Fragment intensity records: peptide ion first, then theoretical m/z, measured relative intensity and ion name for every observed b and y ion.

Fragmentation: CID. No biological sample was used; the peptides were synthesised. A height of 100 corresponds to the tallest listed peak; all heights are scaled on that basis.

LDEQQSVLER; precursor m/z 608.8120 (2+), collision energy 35
175.12 5 = y1
229.12 12 = b2
304.16 42 = y2
358.16 9 = b3
366.21 3 = y6(2+)
417.25 100 = y3
430.24 4 = y7(2+)
486.22 35 = b4
494.76 20 = y8(2+)
516.31 30 = y4
552.27 12 = y9(2+)
603.35 82 = y5
614.28 2 = b5
701.31 7 = b6
731.40 57 = y6
800.38 29 = b7
859.46 27 = y7
913.46 14 = b8
988.51 25 = y8
1042.51 16 = b9
1103.53 5 = y9

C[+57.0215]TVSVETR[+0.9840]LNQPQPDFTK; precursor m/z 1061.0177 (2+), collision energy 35
395.23 8 = y3
448.19 1 = b4
510.26 2 = y4
547.25 2 = b5
607.31 45 = y5
672.85 3 = y11(2+)
676.30 3 = b6
735.37 1 = y6
787.89 2 = y13(2+)
832.42 100 = y7
837.43 2 = y14(2+)
880.94 6 = y15(2+)
934.43 7 = b8
937.44 3 = b16(2+)
960.48 13 = y8
981.00 7 = y17(2+)
987.96 6 = b17(2+)
1047.51 12 = b9
1074.52 22 = y9
1161.56 8 = b10
1187.61 25 = y10
1289.62 46 = b11
1344.69 9 = y11
1386.67 3 = b12
1445.74 7 = y12
1514.73 22 = b13
1574.78 10 = y13
1673.85 2 = y14
1726.81 3 = b15
1760.88 3 = y15
1873.87 4 = b16
1974.92 2 = b17

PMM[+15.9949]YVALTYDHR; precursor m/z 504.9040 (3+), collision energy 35
156.59 4 = y2(2+)
175.12 7 = y1
214.11 2 = y3(2+)
229.10 10 = b2
295.64 21 = y4(2+)
312.18 58 = y2
346.16 53 = y5(2+)
376.14 12 = b3
402.70 24 = y6(2+)
427.20 39 = y3
438.22 21 = y7(2+)
487.76 61 = y8(2+)
539.20 12 = b4
569.29 18 = y9(2+)
590.27 89 = y4
638.27 31 = b5
642.81 62 = y10(2+)
669.80 13 = b11(2+)
691.32 100 = y5
708.33 37 = y11(2+)
709.30 91 = b6
804.40 14 = y6
822.39 35 = b7
875.44 13 = y7
923.44 6 = b8
1137.57 2 = y9
1201.53 2 = b10

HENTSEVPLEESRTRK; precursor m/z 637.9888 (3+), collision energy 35
267.11 14 = b2
324.20 3 = y5(2+)
381.15 2 = b3
388.72 2 = y6(2+)
482.20 2 = b4
558.31 6 = y9(2+)
569.23 1 = b5
607.85 8 = y10(2+)
672.37 4 = y11(2+)
698.27 4 = b6
715.88 11 = y12(2+)
766.41 17 = y13(2+)
797.34 4 = b7
823.43 100 = y14(2+)
887.95 52 = y15(2+)
1136.52 1 = b10
1265.56 1 = b11

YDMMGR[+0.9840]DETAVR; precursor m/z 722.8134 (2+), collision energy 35
274.19 7 = y2
279.10 11 = b2
345.22 13 = y3
345.67 2 = y6(2+)
378.15 3 = b6(2+)
410.14 41 = b3
446.27 21 = y4
518.25 4 = y9(2+)
541.18 16 = b4
575.31 29 = y5
583.77 47 = y10(2+)
598.20 7 = b5
641.28 6 = y11(2+)
690.34 74 = y6
755.29 11 = b6
847.43 16 = y7
870.31 7 = b7
904.45 100 = y8
999.35 6 = b8
1035.49 40 = y9
1100.40 6 = b9
1166.53 8 = y10
1171.44 5 = b10
1270.51 19 = b11
1281.56 1 = y11

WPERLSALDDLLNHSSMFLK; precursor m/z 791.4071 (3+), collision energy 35
260.20 5 = y2
407.27 9 = y3
413.18 2 = b3
425.22 16 = y7(2+)
482.24 13 = y8(2+)
534.78 3 = b9(2+)
538.31 8 = y4
538.78 8 = y9(2+)
569.28 8 = b4
592.29 34 = b10(2+)
595.32 31 = y10(2+)
625.34 15 = y5
648.83 9 = b11(2+)
652.84 53 = y11(2+)
682.37 7 = b5
710.35 20 = y12(2+)
712.37 52 = y6
762.40 3 = b13(2+)
766.89 13 = y13(2+)
769.40 34 = b6
830.93 29 = b14(2+)
840.44 7 = b7
845.93 4 = y15(2+)
849.43 39 = y7
874.44 14 = b15(2+)
902.47 4 = y16(2+)
917.96 13 = b16(2+)
953.52 4 = b8
963.47 63 = y8
980.52 8 = y17(2+)
983.48 50 = b17(2+)
1057.01 100 = b18(2+)
1068.55 48 = b9
1076.56 22 = y9
1093.57 10 = y19(2+)
1113.55 87 = b19(2+)
1183.57 41 = b10
1189.64 3 = y10
1296.66 24 = b11
1304.67 5 = y11
1409.74 9 = b12
1419.69 1 = y12
1523.79 12 = b13

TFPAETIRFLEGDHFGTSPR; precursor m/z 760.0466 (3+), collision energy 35
249.12 2 = b2
401.20 6 = y7(2+)
487.23 9 = y9(2+)
517.27 9 = y5
608.29 2 = y11(2+)
647.30 2 = b6
653.35 4 = b11(2+)
664.34 11 = y6
681.83 4 = y12(2+)
739.37 19 = b13(2+)
801.40 4 = y7
807.90 4 = b14(2+)
816.42 4 = y14(2+)
866.94 4 = y15(2+)
881.43 6 = b15(2+)
909.94 2 = b16(2+)
931.46 6 = y16(2+)
960.47 2 = b17(2+)
966.98 9 = y17(2+)
973.45 4 = y9
1003.98 2 = b18(2+)
1015.51 100 = y18(2+)
1102.49 2 = y10
1305.68 2 = b11

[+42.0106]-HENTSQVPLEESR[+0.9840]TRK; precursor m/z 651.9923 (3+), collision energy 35
212.08 1 = b3(2+)
281.18 1 = y4(2+)
303.21 3 = y2
309.12 10 = b2
324.69 2 = y5(2+)
389.21 4 = y6(2+)
404.26 9 = y3
423.16 6 = b3
453.74 1 = y7(2+)
468.21 1 = b8(2+)
524.21 5 = b4
524.76 3 = b9(2+)
558.80 24 = y9(2+)
561.35 5 = y4
589.28 4 = b10(2+)
608.34 6 = y10(2+)
611.24 5 = b5
672.37 5 = y11(2+)
715.88 17 = y12(2+)
739.30 9 = b6
766.41 11 = y13(2+)
777.42 3 = y6
823.43 43 = y14(2+)
826.38 1 = b14(2+)
838.37 23 = b7
887.95 100 = y15(2+)
904.43 4 = b15(2+)
906.46 4 = y7
935.42 1 = b8
1019.55 3 = y8
1048.51 2 = b9
1116.60 8 = y9
1177.55 3 = b10

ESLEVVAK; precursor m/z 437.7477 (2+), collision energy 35
147.11 10 = y1
217.08 2 = b2
218.15 43 = y2
317.22 100 = y3
330.17 12 = b3
416.29 96 = y4
545.33 25 = y5
658.41 6 = y6
728.38 1 = b7

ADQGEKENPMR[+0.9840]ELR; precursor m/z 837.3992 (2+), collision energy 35
288.20 26 = y2
372.15 2 = b4
379.67 2 = b7(2+)
417.25 47 = y3
436.69 5 = b8(2+)
485.22 1 = b9(2+)
501.19 15 = b5
523.26 2 = y8(2+)
550.74 1 = b10(2+)
574.33 8 = y4
587.31 1 = y9(2+)
629.29 9 = b6
651.83 5 = y10(2+)
680.34 10 = y11(2+)
693.80 1 = b12(2+)
705.37 7 = y5
744.37 100 = y12(2+)
750.34 4 = b13(2+)
758.33 24 = b7
801.88 16 = y13(2+)
802.42 39 = y6
872.37 17 = b8
916.47 45 = y7
969.43 2 = b9
1045.51 17 = y8
1100.47 10 = b10
1173.60 17 = y9
1257.55 6 = b11
1302.65 5 = y10
1359.67 2 = y11
1386.60 5 = b12
1499.68 10 = b13

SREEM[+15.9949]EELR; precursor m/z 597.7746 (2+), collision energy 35
175.12 11 = y1
244.14 6 = b2
251.62 2 = b4(2+)
273.65 1 = y4(2+)
288.20 95 = y2
347.17 1 = y5(2+)
373.18 6 = b3
417.25 20 = y3
454.18 7 = b7(2+)
476.21 4 = y7(2+)
502.23 48 = b4
510.72 9 = b8(2+)
546.29 6 = y4
554.26 9 = y8(2+)
649.26 2 = b5
693.32 16 = y5
778.30 13 = b6
822.37 14 = y6
907.35 100 = b7
951.41 8 = y7
1020.43 15 = b8

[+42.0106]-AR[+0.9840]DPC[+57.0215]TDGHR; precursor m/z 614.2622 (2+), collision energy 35
271.14 3 = b2
312.18 2 = y2
369.20 31 = y3
373.16 3 = y6(2+)
386.17 11 = b3
421.68 51 = y7(2+)
479.20 24 = y8(2+)
483.22 2 = b4
484.23 7 = y4
527.21 4 = b9(2+)
557.74 16 = y9(2+)
585.27 9 = y5
643.25 2 = b5
745.30 2 = y6
842.36 100 = y7
957.38 39 = y8
1053.41 4 = b9

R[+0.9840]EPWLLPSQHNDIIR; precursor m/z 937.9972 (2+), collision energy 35
401.29 2 = y3
540.28 2 = y9(2+)
570.27 1 = b4
630.36 2 = y5
683.35 3 = b5
767.42 5 = y6
794.93 75 = y13(2+)
796.44 12 = b6
850.94 20 = b14(2+)
859.45 41 = y14(2+)
893.49 1 = b7
895.47 2 = y7
982.51 2 = y8
1079.56 100 = y9
1108.58 1 = b9
1192.64 26 = y10
1305.73 7 = y11
1474.71 2 = b12
1588.86 4 = y13
1700.88 1 = b14